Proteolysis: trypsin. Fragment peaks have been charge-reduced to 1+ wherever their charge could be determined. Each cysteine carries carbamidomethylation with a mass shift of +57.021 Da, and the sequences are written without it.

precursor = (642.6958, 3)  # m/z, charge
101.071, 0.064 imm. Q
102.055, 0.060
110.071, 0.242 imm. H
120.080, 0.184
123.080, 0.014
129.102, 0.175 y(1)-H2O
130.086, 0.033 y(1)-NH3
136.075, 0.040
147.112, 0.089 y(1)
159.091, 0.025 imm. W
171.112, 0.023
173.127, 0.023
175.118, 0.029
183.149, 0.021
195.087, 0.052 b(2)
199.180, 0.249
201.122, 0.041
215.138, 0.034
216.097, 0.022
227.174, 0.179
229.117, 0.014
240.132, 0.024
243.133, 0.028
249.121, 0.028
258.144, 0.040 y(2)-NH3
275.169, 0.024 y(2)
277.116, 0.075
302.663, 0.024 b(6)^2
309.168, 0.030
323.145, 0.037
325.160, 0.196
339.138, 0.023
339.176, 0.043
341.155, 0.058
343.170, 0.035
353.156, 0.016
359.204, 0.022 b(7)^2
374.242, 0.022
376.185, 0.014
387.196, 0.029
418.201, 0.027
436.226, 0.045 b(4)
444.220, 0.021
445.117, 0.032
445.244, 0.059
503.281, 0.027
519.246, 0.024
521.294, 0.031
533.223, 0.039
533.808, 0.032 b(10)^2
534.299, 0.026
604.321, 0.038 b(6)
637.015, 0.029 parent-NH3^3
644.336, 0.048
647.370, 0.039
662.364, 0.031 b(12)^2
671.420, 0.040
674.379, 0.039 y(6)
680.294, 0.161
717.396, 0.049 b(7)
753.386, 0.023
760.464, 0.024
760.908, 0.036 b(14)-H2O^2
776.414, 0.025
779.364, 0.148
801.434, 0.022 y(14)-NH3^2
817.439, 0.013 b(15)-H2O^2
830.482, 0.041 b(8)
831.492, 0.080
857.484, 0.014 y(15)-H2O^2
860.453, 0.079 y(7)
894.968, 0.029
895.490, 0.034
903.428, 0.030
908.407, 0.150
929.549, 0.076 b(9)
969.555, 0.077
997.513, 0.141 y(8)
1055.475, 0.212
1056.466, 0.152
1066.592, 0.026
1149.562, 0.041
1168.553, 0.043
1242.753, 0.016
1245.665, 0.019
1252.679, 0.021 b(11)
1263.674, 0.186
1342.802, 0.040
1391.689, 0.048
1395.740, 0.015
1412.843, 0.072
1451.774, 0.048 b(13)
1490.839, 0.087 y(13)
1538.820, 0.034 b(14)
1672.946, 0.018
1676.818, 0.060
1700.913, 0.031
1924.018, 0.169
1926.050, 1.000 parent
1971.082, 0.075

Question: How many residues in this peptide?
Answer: The peptide has 17 residues.

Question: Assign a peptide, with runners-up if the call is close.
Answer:
#1 HGLQPALLVHWAQSLQK, probability 99%

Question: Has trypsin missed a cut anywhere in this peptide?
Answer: Count: 0.

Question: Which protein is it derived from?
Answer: E3 SUMO-protein ligase RanBP2 (Ranbp2, Q9ERU9, Mus musculus), residues 568 to 584.

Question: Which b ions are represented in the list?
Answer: b2, b4, b6, b7, b8, b9, b10, b11, b12, b13 and b14.

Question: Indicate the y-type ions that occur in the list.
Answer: y1, y2, y6, y7, y8 and y13.